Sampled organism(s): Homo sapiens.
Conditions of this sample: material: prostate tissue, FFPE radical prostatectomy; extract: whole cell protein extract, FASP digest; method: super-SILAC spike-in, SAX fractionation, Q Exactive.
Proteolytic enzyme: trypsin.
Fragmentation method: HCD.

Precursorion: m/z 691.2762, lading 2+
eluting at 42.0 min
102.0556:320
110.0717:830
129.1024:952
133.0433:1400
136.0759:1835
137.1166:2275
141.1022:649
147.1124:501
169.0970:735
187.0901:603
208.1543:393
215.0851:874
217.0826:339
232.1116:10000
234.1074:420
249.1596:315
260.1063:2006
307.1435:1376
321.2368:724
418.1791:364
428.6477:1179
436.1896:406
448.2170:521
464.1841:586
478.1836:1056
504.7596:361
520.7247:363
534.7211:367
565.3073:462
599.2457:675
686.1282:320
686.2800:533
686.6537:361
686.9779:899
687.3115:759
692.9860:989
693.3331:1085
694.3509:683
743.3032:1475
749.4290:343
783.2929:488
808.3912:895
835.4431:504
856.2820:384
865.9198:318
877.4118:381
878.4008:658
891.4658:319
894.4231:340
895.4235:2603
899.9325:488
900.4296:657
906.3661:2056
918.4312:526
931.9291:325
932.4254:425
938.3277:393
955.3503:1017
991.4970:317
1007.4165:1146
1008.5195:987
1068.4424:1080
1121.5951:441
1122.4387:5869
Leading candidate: C[Carbamidomethyl]VN[Deamidated]TYGSYEC[Carbamidomethyl]K
Certainty: confident
Modified residues: carbamidomethylation on C1, deamidation on N3 and carbamidomethylation on C10
Calculated mass: 1380.5326 Da
Share of listed intensity explained: 50%
Bond coverage: 9 of 10
From protein: Fibrillin-1 (FBN1, P35555)
Residues: 2221-2231
Measured neutral mass: 1380.538 Da
Residues the ladder does not order: C1-V2
Annotation:
102.0556:320 [immonium E]
110.0717:830 [n/a]
129.1024:952 [y1-H2O]
133.0433:1400 [a1]
136.0759:1835 [immonium Y]
137.1166:2275 [n/a]
141.1022:649 [n/a]
147.1124:501 [y1]
169.0970:735 [n/a]
187.0901:603 [n/a]
208.1543:393 [n/a]
215.0851:874 [n/a]
217.0826:339 [int(N[Deamidated]T)]
232.1116:10000 [a2]
234.1074:420 [n/a]
249.1596:315 [n/a]
260.1063:2006 [b2]
307.1435:1376 [y2]
321.2368:724 [n/a]
418.1791:364 [y3-H2O]
428.6477:1179 [n/a]
436.1896:406 [y3]
448.2170:521 [n/a]
464.1841:586 [n/a]
478.1836:1056 [n/a]
504.7596:361 [n/a]
520.7247:363 [n/a]
534.7211:367 [n/a]
565.3073:462 [n/a]
599.2457:675 [y4]
686.1282:320 [n/a]
686.2800:533 [y5]
686.6537:361 [n/a]
686.9779:899 [n/a]
687.3115:759 [n/a]
692.9860:989 [n/a]
693.3331:1085 [n/a]
694.3509:683 [n/a]
743.3032:1475 [y6]
749.4290:343 [n/a]
783.2929:488 [b7]
808.3912:895 [n/a]
835.4431:504 [n/a]
856.2820:384 [n/a]
865.9198:318 [n/a]
877.4118:381 [n/a]
878.4008:658 [n/a]
891.4658:319 [n/a]
894.4231:340 [n/a]
895.4235:2603 [n/a]
899.9325:488 [n/a]
900.4296:657 [n/a]
906.3661:2056 [y7]
918.4312:526 [n/a]
931.9291:325 [n/a]
932.4254:425 [n/a]
938.3277:393 [n/a]
955.3503:1017 [n/a]
991.4970:317 [n/a]
1007.4165:1146 [y8]
1008.5195:987 [n/a]
1068.4424:1080 [n/a]
1121.5951:441 [n/a]
1122.4387:5869 [y9]